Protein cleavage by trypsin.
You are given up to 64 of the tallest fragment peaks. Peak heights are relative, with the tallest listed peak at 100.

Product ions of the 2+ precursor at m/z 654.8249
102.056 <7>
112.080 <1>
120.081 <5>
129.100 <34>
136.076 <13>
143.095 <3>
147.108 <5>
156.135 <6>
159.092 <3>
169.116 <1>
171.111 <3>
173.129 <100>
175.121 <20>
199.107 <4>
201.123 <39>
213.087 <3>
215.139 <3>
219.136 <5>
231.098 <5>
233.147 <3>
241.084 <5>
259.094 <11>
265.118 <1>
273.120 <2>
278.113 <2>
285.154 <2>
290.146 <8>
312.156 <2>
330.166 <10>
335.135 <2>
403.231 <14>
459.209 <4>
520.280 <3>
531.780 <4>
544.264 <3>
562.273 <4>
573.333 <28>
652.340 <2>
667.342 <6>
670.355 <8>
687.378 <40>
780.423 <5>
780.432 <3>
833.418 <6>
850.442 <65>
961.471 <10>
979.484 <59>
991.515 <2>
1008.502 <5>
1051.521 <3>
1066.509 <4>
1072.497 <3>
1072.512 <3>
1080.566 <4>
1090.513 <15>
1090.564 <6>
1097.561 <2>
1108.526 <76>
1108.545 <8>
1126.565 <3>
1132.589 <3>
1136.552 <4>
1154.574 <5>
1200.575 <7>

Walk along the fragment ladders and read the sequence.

Precursor (2+) at m/z 654.8249: neutral mass 1307.635 Da.

y ions: C-terminus first, starting mass water plus a proton (19.018):
y1 175.121: +156.103 = R
y2 290.146: +115.025 = D
y3 403.231: +113.085 = L/I
y5 573.333: +170.102 = a gap consistent with A + V, or G + L/I
y6 687.378: +114.045 = N
y7 850.442: +163.064 = Y
y8 979.484: +129.042 = E
y9 1108.526: +129.042 = E
The whole peptide (MH+) lies 200.12 above the last y ion, matching a gap consistent with L/I + S, or T + V

We read the b series from the N-terminus, starting from a proton (1.007):
b2 201.123: +200.116 = a gap consistent with L/I + S, or T + V
b3 330.166: +129.043 = E
b4 459.209: +129.043 = E

The steps fix [200.116]EEYN[170.102]LDR, where a mass stands for residues that they leave open. I and L are not distinguished.

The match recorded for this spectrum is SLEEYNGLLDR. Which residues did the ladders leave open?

200.116 = SL (calculated 200.116)
170.102 = GL (calculated 170.106)
Calculated mass 1307.636 Da; observed 1307.635 Da.

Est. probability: 99%
Matched peaks: 102.056 is Imm-E | 136.076 is Imm-Y | 171.111 is internal GL | 173.129 is a2 | 175.121 is y1 | 201.123 is b2 | 231.098 is internal EE-28 | 241.084 is internal EE-18 | 259.094 is internal EE | 273.120 is y2-17 | 278.113 is internal YN | 285.154 is internal NGL | 290.146 is y2 | 312.156 is b3-18 | 330.166 is b3 | 335.135 is internal YNG | 403.231 is y3 | 459.209 is b4 | 573.333 is y5 | 670.355 is y6-17 | 687.378 is y6 | 833.418 is y7-17 | 850.442 is y7 | 961.471 is y8-18 | 979.484 is y8 | 1090.513 is y9-18 | 1108.526 is y9